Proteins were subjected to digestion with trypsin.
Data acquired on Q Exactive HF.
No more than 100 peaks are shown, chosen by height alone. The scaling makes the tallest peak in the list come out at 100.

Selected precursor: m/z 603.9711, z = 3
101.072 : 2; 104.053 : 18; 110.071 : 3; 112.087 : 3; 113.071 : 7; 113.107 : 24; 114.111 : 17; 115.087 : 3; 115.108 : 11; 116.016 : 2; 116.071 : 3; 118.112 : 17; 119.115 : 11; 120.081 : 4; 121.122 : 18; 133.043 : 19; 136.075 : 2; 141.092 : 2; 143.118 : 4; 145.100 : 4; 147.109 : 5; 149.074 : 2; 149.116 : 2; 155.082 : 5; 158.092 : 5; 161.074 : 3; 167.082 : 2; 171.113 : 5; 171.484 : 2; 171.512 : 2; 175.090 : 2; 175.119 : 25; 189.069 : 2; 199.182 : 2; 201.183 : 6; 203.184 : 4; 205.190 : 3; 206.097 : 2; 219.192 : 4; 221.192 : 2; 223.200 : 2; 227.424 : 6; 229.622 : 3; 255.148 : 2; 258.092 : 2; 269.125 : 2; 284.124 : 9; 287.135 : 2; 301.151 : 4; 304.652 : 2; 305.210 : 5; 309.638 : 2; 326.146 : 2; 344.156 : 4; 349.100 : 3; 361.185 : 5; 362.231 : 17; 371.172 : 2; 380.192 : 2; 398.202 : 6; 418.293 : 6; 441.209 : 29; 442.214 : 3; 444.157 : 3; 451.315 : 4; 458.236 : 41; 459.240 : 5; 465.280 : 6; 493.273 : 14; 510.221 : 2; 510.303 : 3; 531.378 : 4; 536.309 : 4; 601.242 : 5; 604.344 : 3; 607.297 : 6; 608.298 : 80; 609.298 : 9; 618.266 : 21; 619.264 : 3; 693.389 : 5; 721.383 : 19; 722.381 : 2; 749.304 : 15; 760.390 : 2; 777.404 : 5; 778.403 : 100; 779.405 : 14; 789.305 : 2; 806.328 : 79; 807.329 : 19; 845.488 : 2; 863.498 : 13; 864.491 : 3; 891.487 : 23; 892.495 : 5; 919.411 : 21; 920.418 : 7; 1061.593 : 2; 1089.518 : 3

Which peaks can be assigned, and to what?
imm M 104.053, imm R-NH3 112.087, tag reporter 113.107, tag reporter 114.111, tag reporter 115.108, tag reporter 118.112, tag reporter 119.115, tag reporter 121.122, imm C(cam) 133.043, LG-CO internal 143.118, PG internal 155.082, y1-NH3 158.092, GM-CO internal 161.074, LG internal 171.113, y1 175.119, GM internal 189.069, y4++ 229.622, C(+57.02)P internal 258.092, PGE internal 284.124, y2-NH3 287.135, intact tag 305.210, y5++ 309.638, y3-NH3 344.156, GMC(+57.02) internal 349.100, y3 361.185, b1 362.231, y4-NH3 441.209, y4-NH3 isotope 442.214, C(+57.02)PGE internal 444.157, y4 458.236, y4 isotope 459.240, a2 465.280, b2 493.273, y5-NH3 601.242, b3 608.298, b3 isotope 609.298, y5 618.266, y5 isotope 619.264, a4 693.389, b4 721.383, b4 isotope 722.381, y6 749.304, b5-H2O 760.390, b5 778.403, b5 isotope 779.405, y7-NH3 789.305, y7 806.328, y7 isotope 807.329, a6 863.498, b6 891.487, b6 isotope 892.495, y8 919.411, y8 isotope 920.418, b8 1061.593, y10 1089.518

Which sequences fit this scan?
{"(+304.21)-GMDLGLLGMC(+57.02)PGER": 0.99}

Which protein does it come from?
peptidylprolyl isomerase (A0A8C2R0Z3), residues 214 to 227; number of other genes with the same peptide: 1.